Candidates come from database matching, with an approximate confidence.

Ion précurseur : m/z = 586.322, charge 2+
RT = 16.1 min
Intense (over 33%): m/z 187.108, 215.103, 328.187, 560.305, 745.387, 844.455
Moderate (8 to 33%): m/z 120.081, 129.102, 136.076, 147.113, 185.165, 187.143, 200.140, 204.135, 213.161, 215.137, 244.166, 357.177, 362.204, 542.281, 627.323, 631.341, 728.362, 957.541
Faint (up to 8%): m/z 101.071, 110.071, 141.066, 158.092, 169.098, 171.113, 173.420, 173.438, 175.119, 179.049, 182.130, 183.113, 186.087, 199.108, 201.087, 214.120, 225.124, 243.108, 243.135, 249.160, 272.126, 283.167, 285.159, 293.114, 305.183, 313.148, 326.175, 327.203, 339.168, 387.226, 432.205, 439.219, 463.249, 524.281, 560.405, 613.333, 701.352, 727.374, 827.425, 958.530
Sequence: DVLVNAPTGTGK
Certainty: 0.99
Bonds covered: 10 of 11
Precursor neutral mass: 1170.629 Da
Assignments: 129.102 y1-H2O; 147.113 y1; 158.092 internal NA-CO; 169.098 internal AP; 171.113 internal PT-CO; 185.165 internal VL-CO; 186.087 internal NA; 187.108 a2; 199.108 internal PT; 204.135 y2; 213.161 internal VL; 214.120 internal VN; 215.103 b2; 305.183 y3; 327.203 internal LVN; 328.187 b3; 357.177 internal PTGT; 362.204 y4; 463.249 y5; 560.305 y6; 613.333 y7-H2O; 631.341 y7; 727.374 y8-H2O; 728.362 y8-NH3; 745.387 y8; 827.425 y9-NH3; 844.455 y9; 957.541 y10

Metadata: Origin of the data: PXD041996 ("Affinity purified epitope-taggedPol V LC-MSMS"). This sample is of Arabidopsis thaliana origin. Recorded for this sample: strain: T87 cell line; material: cultured cells; genotype: stably expressing 3xFLAG-10xHis-NRPE1 and GFP; extract: anti-FLAG affinity purified Pol V complex; medium: JPL3 medium. The peptides result from digestion with trypsin. The fragmentation method was HCD, and the measurements were made on Q Exactive.